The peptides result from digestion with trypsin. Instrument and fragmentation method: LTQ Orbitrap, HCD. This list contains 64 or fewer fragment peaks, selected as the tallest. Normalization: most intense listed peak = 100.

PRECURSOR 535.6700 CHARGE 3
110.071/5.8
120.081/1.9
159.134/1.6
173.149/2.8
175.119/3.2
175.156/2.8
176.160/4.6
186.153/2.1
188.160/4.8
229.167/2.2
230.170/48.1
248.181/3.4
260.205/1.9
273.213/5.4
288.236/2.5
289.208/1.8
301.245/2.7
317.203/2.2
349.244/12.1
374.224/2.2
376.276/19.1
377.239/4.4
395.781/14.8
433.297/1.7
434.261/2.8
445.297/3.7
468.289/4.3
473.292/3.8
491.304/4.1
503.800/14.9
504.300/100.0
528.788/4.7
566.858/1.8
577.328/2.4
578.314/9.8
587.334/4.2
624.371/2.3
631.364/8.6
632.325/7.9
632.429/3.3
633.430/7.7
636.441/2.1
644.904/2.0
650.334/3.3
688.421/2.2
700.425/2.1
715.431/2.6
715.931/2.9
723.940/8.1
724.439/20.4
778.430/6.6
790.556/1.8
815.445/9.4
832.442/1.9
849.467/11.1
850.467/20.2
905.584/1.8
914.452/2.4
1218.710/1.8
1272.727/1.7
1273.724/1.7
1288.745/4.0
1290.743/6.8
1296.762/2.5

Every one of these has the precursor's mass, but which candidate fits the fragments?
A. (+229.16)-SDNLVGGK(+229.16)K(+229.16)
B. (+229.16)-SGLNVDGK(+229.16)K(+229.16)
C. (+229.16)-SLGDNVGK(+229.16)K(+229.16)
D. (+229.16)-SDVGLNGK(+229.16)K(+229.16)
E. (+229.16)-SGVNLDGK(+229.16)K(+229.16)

(+229.16)-SGVNLDGK(+229.16)K(+229.16), listed as E.

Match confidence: 0.99
Peaks accounted for: 230.170 (whole tag); 289.208 (a1); 317.203 (b1); 374.224 (b2); 376.276 (y1); 395.781 (y3^2); 445.297 (a3); 473.292 (b3); 566.858 (y6^2); 587.334 (b4); 644.904 (y8^2); 700.425 (b5); 790.556 (y3); 815.445 (b6); 905.584 (y4)